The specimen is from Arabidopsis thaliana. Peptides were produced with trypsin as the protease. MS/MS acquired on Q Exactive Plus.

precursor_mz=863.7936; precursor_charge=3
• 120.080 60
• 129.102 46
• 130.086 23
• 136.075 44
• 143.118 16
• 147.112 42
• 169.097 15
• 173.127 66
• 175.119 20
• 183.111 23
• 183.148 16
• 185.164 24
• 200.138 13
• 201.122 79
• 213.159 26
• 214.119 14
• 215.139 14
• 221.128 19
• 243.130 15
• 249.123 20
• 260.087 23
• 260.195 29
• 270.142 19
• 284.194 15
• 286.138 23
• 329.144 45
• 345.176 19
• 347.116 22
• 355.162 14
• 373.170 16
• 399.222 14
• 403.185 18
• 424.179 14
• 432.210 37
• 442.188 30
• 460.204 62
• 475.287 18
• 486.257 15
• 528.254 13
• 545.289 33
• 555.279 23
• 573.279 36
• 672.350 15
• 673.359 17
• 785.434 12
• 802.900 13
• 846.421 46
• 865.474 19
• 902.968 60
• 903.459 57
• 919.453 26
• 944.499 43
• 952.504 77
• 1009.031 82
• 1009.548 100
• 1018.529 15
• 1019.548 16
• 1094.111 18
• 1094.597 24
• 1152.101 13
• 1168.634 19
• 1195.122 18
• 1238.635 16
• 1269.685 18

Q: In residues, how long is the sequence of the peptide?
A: The peptide is 24 residues long.

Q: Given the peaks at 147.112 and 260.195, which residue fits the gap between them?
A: The step is 113.083; leucine or isoleucine (L/I) has residue mass 113.084 and matches it.

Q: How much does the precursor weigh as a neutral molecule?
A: (m/z − 1.00728) × 3 = 2588.359 Da.

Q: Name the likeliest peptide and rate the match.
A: ISSDGIIVLSMEIMRPGVSENTLK
Probability: 0.99

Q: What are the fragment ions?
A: 1009.031: y18 2+; 201.122: b2; 952.504: y17 2+; 173.127: a2; 460.204: b5; 902.968: y16 2+; 129.102: y1-H2O; 846.421: y15 2+; 944.499: y9; 147.112: y1; 573.279: b6; 545.289: a6; 442.188: b5-H2O; 260.195: y2; 213.159: int. IV; 185.164: int. IV-CO; 286.138: int. DGI; 555.279: b6-H2O; 260.087: int. SDG; 130.086: y1-NH3; 183.111: b2-H2O; 347.116: int. SSDG; 270.142: b3-H2O; 475.287: y4; 1195.122: y22 2+; 403.185: b4; 1094.111: y20 2+; 673.359: y6-H2O; 1238.635: y23 2+; 373.170: int. SDGI; 243.130: int. EI; 284.194: int. GII; 399.222: int. DGII; 215.139: int. TL; 802.900: y14 2+; 785.434: b8